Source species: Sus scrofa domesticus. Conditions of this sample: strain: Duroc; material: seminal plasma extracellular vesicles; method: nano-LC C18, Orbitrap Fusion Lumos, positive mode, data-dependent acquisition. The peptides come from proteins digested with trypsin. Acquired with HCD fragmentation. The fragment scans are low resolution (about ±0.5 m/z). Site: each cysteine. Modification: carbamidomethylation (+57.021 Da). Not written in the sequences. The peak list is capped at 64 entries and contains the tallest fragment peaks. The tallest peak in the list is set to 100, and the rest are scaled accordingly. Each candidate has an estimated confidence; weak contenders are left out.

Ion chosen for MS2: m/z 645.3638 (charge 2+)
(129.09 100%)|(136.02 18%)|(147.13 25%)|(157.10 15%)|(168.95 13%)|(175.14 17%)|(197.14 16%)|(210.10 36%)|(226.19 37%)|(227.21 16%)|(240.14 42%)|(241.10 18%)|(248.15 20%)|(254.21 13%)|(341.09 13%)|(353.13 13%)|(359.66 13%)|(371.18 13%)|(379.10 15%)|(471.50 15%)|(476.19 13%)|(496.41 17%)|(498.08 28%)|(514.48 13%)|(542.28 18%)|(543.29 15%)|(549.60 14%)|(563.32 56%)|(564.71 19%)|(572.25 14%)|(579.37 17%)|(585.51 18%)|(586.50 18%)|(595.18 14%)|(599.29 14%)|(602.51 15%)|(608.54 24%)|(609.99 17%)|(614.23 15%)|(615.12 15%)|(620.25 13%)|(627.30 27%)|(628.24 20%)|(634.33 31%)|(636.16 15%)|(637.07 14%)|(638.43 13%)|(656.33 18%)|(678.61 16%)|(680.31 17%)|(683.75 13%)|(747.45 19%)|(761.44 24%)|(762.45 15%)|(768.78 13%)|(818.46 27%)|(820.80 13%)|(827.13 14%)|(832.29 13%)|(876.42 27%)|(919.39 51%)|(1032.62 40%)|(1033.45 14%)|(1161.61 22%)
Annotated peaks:
147.13: y1
379.10: y3
563.32: y5
634.33: y6
747.45: y7
818.46: y8
919.39: y9
1032.62: y10
1161.61: y11
371.18: b3
543.29: b5
656.33: b6
129.09: y1-H2O
240.14: b2-H2O
638.43: b6-H2O
1033.45: y10 isotope
Likeliest peptide: KELTALAPSTMK [weak]; alternatively KEITALAPSTMK [weak]
These differ only by I and L, which have the same mass.